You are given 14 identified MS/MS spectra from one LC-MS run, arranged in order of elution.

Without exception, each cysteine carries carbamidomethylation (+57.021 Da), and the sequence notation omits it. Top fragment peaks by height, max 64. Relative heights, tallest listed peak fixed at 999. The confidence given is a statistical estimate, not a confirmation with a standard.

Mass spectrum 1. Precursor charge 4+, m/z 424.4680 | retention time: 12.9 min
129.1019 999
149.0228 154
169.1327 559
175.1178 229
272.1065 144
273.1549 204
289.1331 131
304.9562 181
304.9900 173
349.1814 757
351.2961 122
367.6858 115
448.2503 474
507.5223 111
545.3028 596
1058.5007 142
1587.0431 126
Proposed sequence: KCPESHSKPVPVSSR, probability 0.90
Modifications: only the fixed ones
Elemental formula: C71H119N23O23S
Measured neutral mass: 1693.843 Da
Order not fixed by the main ion series: K1-C2, P3-V10
Fragment annotation:
| m/z | ion |
|---|---|
| 175.1178 | y1 |
| 272.1065 | b2-NH3 |
| 273.1549 | y5^2 |
| 289.1331 | b2 |
| 349.1814 | y3 |
| 448.2503 | y4 |
| 545.3028 | y5 |

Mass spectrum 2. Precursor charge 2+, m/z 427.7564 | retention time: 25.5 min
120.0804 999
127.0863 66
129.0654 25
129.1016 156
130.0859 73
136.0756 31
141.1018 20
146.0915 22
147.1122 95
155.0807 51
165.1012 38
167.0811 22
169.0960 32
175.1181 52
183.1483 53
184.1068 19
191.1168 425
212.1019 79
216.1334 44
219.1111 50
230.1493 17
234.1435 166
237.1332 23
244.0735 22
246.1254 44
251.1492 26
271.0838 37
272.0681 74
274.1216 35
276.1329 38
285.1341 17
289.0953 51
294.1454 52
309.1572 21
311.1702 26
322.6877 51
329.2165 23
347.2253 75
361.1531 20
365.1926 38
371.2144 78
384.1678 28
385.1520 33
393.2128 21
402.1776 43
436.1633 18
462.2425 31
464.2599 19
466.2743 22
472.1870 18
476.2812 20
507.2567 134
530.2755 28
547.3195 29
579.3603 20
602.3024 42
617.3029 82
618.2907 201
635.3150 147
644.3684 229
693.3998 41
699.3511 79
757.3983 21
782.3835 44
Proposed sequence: IPPASTLR, probability 0.90
Modifications: none
Elemental formula: C38H67N11O11
Source protein: AT-rich interactive domain-containing protein 3B (Arid3b, Q9Z1N7)
Measured neutral mass: 853.498 Da
Order not fixed by the main ion series: S5-L7
Fragment annotation:
| m/z | ion |
|---|---|
| 175.1181 | y1 |
| 183.1483 | a2 |
| 322.6877 | y6^2 |
| 371.2144 | y7^2 |
| 476.2812 | y4 |
| 547.3195 | y5 |
| 644.3684 | y6 |
Probable second peptide in the scan: AFQCLSK, 2+, precursor 427.21. Ions: y1 147.1122, b2 219.1111, y2 234.1435, y3 347.2253, y4 507.2567, y5 635.3150, y6 782.3835

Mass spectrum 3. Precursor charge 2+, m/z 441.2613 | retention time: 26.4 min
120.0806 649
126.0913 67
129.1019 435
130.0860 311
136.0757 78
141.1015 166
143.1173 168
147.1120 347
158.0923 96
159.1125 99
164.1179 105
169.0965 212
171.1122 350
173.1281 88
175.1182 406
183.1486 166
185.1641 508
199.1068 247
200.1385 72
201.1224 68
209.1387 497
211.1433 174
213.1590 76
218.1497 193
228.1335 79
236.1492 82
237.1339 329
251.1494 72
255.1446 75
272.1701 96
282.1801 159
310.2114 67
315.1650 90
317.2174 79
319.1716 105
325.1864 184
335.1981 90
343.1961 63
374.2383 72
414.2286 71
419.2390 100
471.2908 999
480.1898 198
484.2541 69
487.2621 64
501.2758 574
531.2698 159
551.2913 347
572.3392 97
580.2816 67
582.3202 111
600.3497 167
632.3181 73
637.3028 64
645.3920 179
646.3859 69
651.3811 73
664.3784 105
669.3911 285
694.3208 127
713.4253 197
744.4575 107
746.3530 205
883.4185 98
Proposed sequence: HVSLNLAK, probability 0.99
Modifications: none
Elemental formula: C39H68N12O11
Source protein: Outer kinetochore KNL1 complex subunit KNL1 (Knl1, Q66JQ7)
Measured neutral mass: 880.508 Da
Order not fixed by the main ion series: S3-N5
Fragment annotation:
| m/z | ion |
|---|---|
| 129.1019 | y1-H2O |
| 130.0860 | y1-NH3 |
| 147.1120 | y1 |
| 200.1385 | y2-H2O |
| 201.1224 | y2-NH3 |
| 209.1387 | a2 |
| 218.1497 | y2 |
| 237.1339 | b2 |
| 315.1650 | int(SLN) |
| 419.2390 | b4-H2O |
| 551.2913 | b5 |
| 645.3920 | y6 |
| 664.3784 | b6 |
| 744.4575 | y7 |

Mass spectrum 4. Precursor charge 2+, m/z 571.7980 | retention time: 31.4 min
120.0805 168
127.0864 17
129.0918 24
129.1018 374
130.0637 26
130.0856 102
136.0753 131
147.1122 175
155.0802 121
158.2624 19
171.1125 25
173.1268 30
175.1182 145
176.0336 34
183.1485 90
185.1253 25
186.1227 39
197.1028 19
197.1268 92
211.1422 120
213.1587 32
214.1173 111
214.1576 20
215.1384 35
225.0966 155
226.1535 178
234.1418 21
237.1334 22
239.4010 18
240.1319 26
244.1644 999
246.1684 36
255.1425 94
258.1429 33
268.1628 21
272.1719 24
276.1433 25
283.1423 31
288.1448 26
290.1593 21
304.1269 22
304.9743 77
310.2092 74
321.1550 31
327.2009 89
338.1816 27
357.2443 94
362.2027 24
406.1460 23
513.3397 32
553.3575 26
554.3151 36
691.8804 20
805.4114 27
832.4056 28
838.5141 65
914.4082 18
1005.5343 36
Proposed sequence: HSIVGWTSQK, probability 0.90
Modifications: none
Elemental formula: C51H79N15O15
Source protein: Denticleless protein homolog (Dtl, Q3TLR7)
Measured neutral mass: 1141.581 Da
Order not fixed by the main ion series: V4-T7, S8-Q9
Fragment annotation:
| m/z | ion |
|---|---|
| 129.1018 | y1-H2O |
| 130.0856 | y1-NH3 |
| 147.1122 | y1 |
| 197.1028 | a2 |
| 225.0966 | b2 |
| 258.1429 | y2-NH3 |
| 338.1816 | b3 |
| 362.2027 | y3 |
| 805.4114 | y7 |
| 1005.5343 | y9 |

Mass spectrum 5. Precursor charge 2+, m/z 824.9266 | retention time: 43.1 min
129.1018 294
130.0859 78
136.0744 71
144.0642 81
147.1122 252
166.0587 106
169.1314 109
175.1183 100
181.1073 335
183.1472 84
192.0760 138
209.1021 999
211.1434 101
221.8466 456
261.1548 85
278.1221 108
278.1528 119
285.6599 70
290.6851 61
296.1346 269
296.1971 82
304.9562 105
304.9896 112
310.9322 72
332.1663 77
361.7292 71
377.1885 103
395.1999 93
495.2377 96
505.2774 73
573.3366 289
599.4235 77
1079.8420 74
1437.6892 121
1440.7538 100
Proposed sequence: AHSVYNFEKPVVMK, probability 0.90
Modifications: none
Elemental formula: C76H117N19O20S
Source protein: Origin recognition complex subunit 4 (Orc4, O88708)
Measured neutral mass: 1647.839 Da
Order not fixed by the main ion series: A1-H2, Y5-K9, P10-V12
Fragment annotation:
| m/z | ion |
|---|---|
| 129.1018 | y1-H2O |
| 130.0859 | y1-NH3 |
| 136.0744 | imm. Y |
| 147.1122 | y1 |
| 181.1073 | a2 |
| 209.1021 | b2 |
| 278.1221 | b3-H2O |
| 278.1528 | y2 |
| 296.1346 | b3 |
| 296.1971 | int(PVV) |
| 377.1885 | b4-H2O |
| 395.1999 | b4 |
| 573.3366 | y5 |
| 1440.7538 | y12 |

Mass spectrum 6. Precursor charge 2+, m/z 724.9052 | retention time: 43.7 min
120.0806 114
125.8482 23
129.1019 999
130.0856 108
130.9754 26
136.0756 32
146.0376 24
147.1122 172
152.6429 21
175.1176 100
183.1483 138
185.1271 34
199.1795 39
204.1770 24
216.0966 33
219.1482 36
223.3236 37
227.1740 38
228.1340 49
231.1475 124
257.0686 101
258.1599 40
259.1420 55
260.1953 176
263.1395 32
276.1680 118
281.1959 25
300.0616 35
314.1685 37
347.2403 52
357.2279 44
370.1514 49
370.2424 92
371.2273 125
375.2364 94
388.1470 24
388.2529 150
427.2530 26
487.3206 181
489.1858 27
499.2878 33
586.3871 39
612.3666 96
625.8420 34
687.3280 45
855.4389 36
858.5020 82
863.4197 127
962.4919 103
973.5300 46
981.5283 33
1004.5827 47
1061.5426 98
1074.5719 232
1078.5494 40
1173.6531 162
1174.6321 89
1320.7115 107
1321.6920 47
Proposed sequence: KFVTDSNAVVQLK, probability 0.99
Modifications: none
Elemental formula: C65H109N17O20
Source protein: Cytoskeleton-associated protein 5 (Ckap5, A2AGT5)
Measured neutral mass: 1447.796 Da
Order not fixed by the main ion series: S6-A8
Fragment annotation:
| m/z | ion |
|---|---|
| 120.0806 | imm. F |
| 129.1019 | y1-H2O |
| 130.0856 | y1-NH3 |
| 147.1122 | y1 |
| 228.1340 | int(VQ) |
| 258.1599 | b2-H2O |
| 259.1420 | b2-NH3 |
| 260.1953 | y2 |
| 276.1680 | b2 |
| 347.2403 | a3 |
| 357.2279 | b3-H2O |
| 370.2424 | y3-H2O |
| 371.2273 | y3-NH3 |
| 375.2364 | b3 |
| 388.1470 | int(DSNA) |
| 388.2529 | y3 |
| 487.3206 | y4 |
| 586.3871 | y5 |
| 858.5020 | y8 |
| 863.4197 | b8 |
| 962.4919 | b9 |
| 973.5300 | y9 |
| 1061.5426 | b10 |
| 1074.5719 | y10 |
| 1173.6531 | y11 |
| 1320.7115 | y12 |

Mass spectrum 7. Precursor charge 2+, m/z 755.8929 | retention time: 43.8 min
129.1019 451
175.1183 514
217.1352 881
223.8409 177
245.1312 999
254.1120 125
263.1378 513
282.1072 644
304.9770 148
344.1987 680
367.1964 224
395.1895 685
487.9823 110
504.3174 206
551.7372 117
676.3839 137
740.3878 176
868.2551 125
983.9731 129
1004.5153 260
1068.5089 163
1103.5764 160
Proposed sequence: MLVVAEQPLHAM(ox)R, probability 0.90
Modifications: oxidation on M12
Elemental formula: C65H111N19O18S2
Source protein: E3 ubiquitin-protein ligase UBR5 (Ubr5, Q80TP3)
Measured neutral mass: 1509.771 Da
Order not fixed by the main ion series: M1-L2, V4-Q7, P8-M12
Fragment annotation:
| m/z | ion |
|---|---|
| 175.1183 | y1 |
| 217.1352 | a2 |
| 245.1312 | b2 |
| 344.1987 | b3 |
| 676.3839 | y6-CH4SO |
| 740.3878 | y6 |

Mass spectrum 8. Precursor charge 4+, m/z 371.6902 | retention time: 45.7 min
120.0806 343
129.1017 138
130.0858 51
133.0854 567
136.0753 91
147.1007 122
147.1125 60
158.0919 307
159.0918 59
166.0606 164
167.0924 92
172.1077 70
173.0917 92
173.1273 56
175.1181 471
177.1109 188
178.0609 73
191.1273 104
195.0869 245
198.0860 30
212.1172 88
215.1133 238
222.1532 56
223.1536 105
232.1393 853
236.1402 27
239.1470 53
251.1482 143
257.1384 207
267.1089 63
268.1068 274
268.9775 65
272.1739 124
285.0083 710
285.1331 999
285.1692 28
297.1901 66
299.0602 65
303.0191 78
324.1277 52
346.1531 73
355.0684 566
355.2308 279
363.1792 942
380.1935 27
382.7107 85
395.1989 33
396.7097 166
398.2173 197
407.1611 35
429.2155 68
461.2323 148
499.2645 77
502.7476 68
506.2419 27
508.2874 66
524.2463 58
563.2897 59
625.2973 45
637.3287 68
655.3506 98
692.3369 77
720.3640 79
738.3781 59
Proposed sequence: FHITVGHETVMGR, probability 0.99
Modifications: none
Elemental formula: C65H102N20O18S
Source protein: Selenocysteine-specific elongation factor (Eefsec, Q9JHW4)
Measured neutral mass: 1482.732 Da
Order not fixed by the main ion series: F1-H2, V5-G6, T9-V10
Fragment annotation:
| m/z | ion |
|---|---|
| 120.0806 | imm. F |
| 158.0919 | y1-NH3 |
| 167.0924 | int(GH-CO) |
| 175.1181 | y1 |
| 195.0869 | int(GH) |
| 215.1133 | y2-NH3 |
| 223.1536 | int(HI-CO) |
| 232.1393 | y2 |
| 251.1482 | int(HI) |
| 257.1384 | a2 |
| 267.1089 | int(HE) |
| 285.1331 | b2 |
| 324.1277 | int(GHE) |
| 346.1531 | y3-NH3 |
| 363.1792 | y3 |
| 395.1989 | int(TVGH) |
| 396.7097 | b7^2 |
| 398.2173 | b3 |
| 461.2323 | b8^2 |
| 499.2645 | b4 |
| 502.7476 | b9-H2O^2 |
| 563.2897 | y5 |
| 655.3506 | b6 |
| 692.3369 | y6 |

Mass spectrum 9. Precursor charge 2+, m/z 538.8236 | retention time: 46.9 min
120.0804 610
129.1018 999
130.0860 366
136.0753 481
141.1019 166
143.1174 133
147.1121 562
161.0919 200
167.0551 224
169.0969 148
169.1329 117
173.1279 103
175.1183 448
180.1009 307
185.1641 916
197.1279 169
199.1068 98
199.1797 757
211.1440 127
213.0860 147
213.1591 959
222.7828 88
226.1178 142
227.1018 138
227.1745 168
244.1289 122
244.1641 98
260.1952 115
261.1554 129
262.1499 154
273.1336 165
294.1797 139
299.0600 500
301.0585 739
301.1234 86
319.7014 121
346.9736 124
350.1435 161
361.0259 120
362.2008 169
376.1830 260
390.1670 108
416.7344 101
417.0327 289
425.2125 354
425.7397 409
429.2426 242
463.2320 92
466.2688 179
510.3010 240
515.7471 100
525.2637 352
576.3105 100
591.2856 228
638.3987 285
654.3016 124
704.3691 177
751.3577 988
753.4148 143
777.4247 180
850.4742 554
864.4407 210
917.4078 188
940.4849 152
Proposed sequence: LLPDHLQLK, probability 0.98
Modifications: none
Elemental formula: C50H85N13O13
Source protein: Homocysteine-responsive endoplasmic reticulum-resident ubiquitin-like domain member 2 protein (Herpud2, Q9JJC9)
Measured neutral mass: 1075.633 Da
Order not fixed by the main ion series: L6-Q7
Fragment annotation:
| m/z | ion |
|---|---|
| 129.1018 | y1-H2O |
| 130.0860 | y1-NH3 |
| 147.1121 | y1 |
| 199.1797 | a2 |
| 227.1745 | b2 |
| 260.1952 | y2 |
| 319.7014 | y5^2 |
| 350.1435 | int(PDH) |
| 416.7344 | y7-H2O^2 |
| 425.7397 | y7^2 |
| 576.3105 | b5 |
| 591.2856 | int(PDHLQ) |
| 638.3987 | y5 |
| 704.3691 | int(PDHLQL) |
| 753.4148 | y6 |
| 850.4742 | y7 |

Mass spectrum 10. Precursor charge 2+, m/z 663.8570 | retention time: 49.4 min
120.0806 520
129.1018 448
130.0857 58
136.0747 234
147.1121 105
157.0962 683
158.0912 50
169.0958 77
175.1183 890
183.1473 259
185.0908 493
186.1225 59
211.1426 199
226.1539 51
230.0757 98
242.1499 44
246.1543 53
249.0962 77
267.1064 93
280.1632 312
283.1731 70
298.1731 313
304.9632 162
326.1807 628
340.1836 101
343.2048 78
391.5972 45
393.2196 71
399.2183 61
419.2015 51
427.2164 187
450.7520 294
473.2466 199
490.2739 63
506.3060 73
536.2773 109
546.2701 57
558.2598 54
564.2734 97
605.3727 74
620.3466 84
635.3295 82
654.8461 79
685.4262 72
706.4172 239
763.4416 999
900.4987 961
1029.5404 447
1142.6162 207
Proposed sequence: SPLEHGTVLFAR, probability 0.99
Modifications: none
Elemental formula: C60H95N17O17
Source protein: Neuroglobin (Ngb, Q9ER97)
Measured neutral mass: 1325.699 Da
Order not fixed by the main ion series: none
Fragment annotation:
| m/z | ion |
|---|---|
| 120.0806 | imm. F |
| 157.0962 | a2 |
| 158.0912 | y1-NH3 |
| 175.1183 | y1 |
| 183.1473 | int(PL-CO) |
| 185.0908 | b2 |
| 211.1426 | int(PL) |
| 246.1543 | y2 |
| 249.0962 | int(EH-H2O) |
| 267.1064 | int(EH) |
| 280.1632 | b3-H2O |
| 298.1731 | b3 |
| 340.1836 | int(PLE) |
| 393.2196 | y3 |
| 399.2183 | a4 |
| 427.2164 | b4 |
| 450.7520 | y8^2 |
| 506.3060 | y4 |
| 536.2773 | a5 |
| 546.2701 | b5-H2O |
| 564.2734 | b5 |
| 605.3727 | y5 |
| 620.3466 | y11^2 |
| 654.8461 | prec-H2O^2 |
| 706.4172 | y6 |
| 763.4416 | y7 |
| 900.4987 | y8 |
| 1029.5404 | y9 |
| 1142.6162 | y10 |

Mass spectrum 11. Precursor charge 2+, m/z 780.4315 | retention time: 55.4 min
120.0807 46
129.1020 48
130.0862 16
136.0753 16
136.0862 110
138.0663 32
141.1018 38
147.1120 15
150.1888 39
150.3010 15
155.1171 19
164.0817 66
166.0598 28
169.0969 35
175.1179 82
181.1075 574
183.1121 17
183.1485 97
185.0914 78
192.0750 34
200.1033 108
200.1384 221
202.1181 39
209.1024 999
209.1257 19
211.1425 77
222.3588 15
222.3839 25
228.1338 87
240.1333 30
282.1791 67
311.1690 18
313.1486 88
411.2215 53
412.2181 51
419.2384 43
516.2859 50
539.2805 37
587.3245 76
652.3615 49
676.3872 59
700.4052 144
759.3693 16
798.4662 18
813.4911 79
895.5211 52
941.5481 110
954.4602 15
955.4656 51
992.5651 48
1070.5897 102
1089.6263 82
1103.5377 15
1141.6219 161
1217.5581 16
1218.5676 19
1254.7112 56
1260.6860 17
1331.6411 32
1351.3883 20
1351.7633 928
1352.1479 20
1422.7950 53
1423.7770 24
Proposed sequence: HAPLAEQILAGNAVR, probability 0.99
Modifications: none
Elemental formula: C68H114N22O20
Source protein: Bystin (Bysl, O54825)
Measured neutral mass: 1558.848 Da
Order not fixed by the main ion series: G11-V14
Fragment annotation:
| m/z | ion |
|---|---|
| 141.1018 | int(AP-CO) |
| 169.0969 | int(AP) |
| 175.1179 | y1 |
| 181.1075 | a2 |
| 183.1485 | int(PL-CO) |
| 209.1024 | b2 |
| 211.1425 | int(PL) |
| 282.1791 | int(APL) |
| 411.2215 | int(PLAE) |
| 419.2384 | b4 |
| 516.2859 | y5 |
| 539.2805 | int(PLAEQ) |
| 587.3245 | y6 |
| 652.3615 | int(PLAEQI) |
| 676.3872 | y13^2 |
| 700.4052 | y7 |
| 813.4911 | y8 |
| 941.5481 | y9 |
| 1070.5897 | y10 |
| 1141.6219 | y11 |
| 1254.7112 | y12 |
| 1351.7633 | y13 |
| 1422.7950 | y14 |

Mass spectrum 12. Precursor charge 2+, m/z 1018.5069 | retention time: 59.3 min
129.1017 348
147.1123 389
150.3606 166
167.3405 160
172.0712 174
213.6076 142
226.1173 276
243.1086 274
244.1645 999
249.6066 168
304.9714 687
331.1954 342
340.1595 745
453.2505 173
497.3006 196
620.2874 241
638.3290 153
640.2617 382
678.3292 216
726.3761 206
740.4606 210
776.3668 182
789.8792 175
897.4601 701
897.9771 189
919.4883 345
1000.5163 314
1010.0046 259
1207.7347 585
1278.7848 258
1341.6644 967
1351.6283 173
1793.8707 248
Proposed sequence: QNPQNIGEHVLTCTLSPK, probability 0.90
Modifications: only the fixed ones
Elemental formula: C86H142N26O29S
Measured neutral mass: 2034.999 Da
Order not fixed by the main ion series: Q1-N2, Q4-V10, L11-L15
Fragment annotation:
| m/z | ion |
|---|---|
| 129.1017 | y1-H2O |
| 147.1123 | y1 |
| 226.1173 | int(PQ) |
| 243.1086 | b2 |
| 244.1645 | y2 |
| 331.1954 | y3 |
| 340.1595 | b3 |
| 897.4601 | y16^2 |
| 919.4883 | y8 |
| 1010.0046 | prec-NH3^2 |

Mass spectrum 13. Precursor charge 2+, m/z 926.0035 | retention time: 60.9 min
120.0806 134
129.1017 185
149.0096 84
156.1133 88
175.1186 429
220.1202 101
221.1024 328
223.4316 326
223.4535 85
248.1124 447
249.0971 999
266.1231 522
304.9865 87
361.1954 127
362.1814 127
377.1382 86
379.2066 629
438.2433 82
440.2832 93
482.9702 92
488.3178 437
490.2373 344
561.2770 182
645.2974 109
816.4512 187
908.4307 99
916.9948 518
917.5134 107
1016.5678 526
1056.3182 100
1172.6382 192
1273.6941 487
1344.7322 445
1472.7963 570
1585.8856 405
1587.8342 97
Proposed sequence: QHLQATGVSLGGVDLTVR, probability 0.90
Modifications: none
Elemental formula: C79H135N25O26
Measured neutral mass: 1849.992 Da
Order not fixed by the main ion series: Q1-H2, T6-V8, S9-L10, G11-D14, L15-V17
Fragment annotation:
| m/z | ion |
|---|---|
| 175.1186 | y1 |
| 248.1124 | b2-H2O |
| 249.0971 | b2-NH3 |
| 266.1231 | b2 |
| 361.1954 | b3-H2O |
| 362.1814 | b3-NH3 |
| 379.2066 | b3 |
| 488.3178 | y4 |
| 490.2373 | b4-NH3 |
| 561.2770 | b5-NH3 |
| 816.4512 | y8 |
| 916.9948 | prec-H2O^2 |
| 1016.5678 | y10 |
| 1273.6941 | y13 |
| 1344.7322 | y14 |
| 1472.7963 | y15 |
| 1585.8856 | y16 |

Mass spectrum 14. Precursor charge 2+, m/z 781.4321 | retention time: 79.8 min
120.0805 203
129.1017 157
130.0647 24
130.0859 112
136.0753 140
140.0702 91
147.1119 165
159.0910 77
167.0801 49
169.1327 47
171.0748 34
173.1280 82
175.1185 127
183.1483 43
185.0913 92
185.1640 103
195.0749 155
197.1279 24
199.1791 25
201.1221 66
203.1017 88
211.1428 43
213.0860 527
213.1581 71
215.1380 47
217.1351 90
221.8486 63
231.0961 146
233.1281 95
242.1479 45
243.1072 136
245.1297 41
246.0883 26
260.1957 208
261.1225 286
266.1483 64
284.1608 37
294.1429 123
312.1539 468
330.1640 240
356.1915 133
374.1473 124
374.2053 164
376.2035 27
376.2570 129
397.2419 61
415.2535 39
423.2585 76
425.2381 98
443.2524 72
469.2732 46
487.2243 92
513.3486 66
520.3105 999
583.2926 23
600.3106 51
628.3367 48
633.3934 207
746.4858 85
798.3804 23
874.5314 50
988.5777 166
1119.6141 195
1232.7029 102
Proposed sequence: ETVIMNQILPYIK, probability 0.99
Modifications: none
Elemental formula: C72H120N16O20S
Source protein: Serine/threonine-protein phosphatase 2A 65 kDa regulatory subunit A beta isoform (Ppp2r1b, Q7TNP2)
Measured neutral mass: 1560.850 Da
Order not fixed by the main ion series: E1-T2, Q7-I8
Fragment annotation:
| m/z | ion |
|---|---|
| 129.1017 | y1-H2O |
| 130.0859 | y1-NH3 |
| 136.0753 | imm. Y |
| 147.1119 | y1 |
| 173.1280 | int(TV-CO) |
| 183.1483 | int(LP-CO) |
| 185.1640 | int(VI-CO) |
| 201.1221 | int(TV) |
| 203.1017 | a2 |
| 211.1428 | int(LP) |
| 213.0860 | b2-H2O |
| 213.1581 | int(VI) |
| 217.1351 | int(IM-CO) |
| 231.0961 | b2 |
| 233.1281 | int(PY-CO) |
| 242.1479 | int(QI) |
| 243.1072 | int(NQ) |
| 245.1297 | int(IM) |
| 246.0883 | int(MN) |
| 260.1957 | y2 |
| 261.1225 | int(PY) |
| 312.1539 | b3-H2O |
| 330.1640 | b3 |
| 356.1915 | int(NQI) |
| 374.1473 | int(MNQ) |
| 374.2053 | int(LPY) |
| 415.2535 | a4 |
| 423.2585 | y3 |
| 425.2381 | b4-H2O |
| 443.2524 | b4 |
| 469.2732 | int(NQIL) |
| 520.3105 | y4 |
| 633.3934 | y5 |
| 798.3804 | b7-H2O |
| 874.5314 | y7 |
| 988.5777 | y8 |
| 1119.6141 | y9 |
| 1232.7029 | y10 |

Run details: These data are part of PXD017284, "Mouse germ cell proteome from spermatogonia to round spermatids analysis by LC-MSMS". Taxon: Mus musculus. Sample conditions: material: male germ cells; fraction: fraction 4. The peptides result from digestion with trypsin. Note that the data were acquired on Q Exactive HF with HCD fragmentation.